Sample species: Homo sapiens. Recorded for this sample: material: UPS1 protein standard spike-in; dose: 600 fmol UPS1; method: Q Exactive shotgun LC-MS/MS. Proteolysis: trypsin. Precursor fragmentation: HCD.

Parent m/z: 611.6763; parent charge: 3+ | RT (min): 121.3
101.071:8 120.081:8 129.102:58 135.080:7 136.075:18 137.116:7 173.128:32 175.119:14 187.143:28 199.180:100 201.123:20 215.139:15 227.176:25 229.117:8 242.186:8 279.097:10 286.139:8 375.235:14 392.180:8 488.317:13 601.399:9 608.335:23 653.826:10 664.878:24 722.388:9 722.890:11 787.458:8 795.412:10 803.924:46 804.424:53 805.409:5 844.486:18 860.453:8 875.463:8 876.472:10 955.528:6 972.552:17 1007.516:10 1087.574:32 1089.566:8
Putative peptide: LIYDLKDQGGELLSLR
Probability: 0.99
Modifications: none
Elemental formula: C82H137N21O26
Precursor error: +1.5 ppm
Bonds covered: 13 of 15
Organism: Homo sapiens
Neutral mass: 1832.007 Da
Order taken from the database: G10-E11, S14-L15
Fragment annotation:
Q immonium: 101.07
Y immonium: 136.08
int. LS-CO: 173.13
y1: 175.12
a2: 199.18
int. LS: 201.12
b2: 227.18
int. DL: 229.12
int. LK: 242.19
int. YD: 279.10
y3: 375.24
int. IYD: 392.18
y4: 488.32
y5: 601.40
y11++: 608.34
y12++: 664.88
y13++: 722.39
y13++ M+1: 722.89
y7: 787.46
y14-NH3++: 795.41
y14++: 803.92
y14++ M+1: 804.42
y8: 844.49
y15++: 860.45
y9-NH3: 955.53
y9: 972.55
y10: 1087.57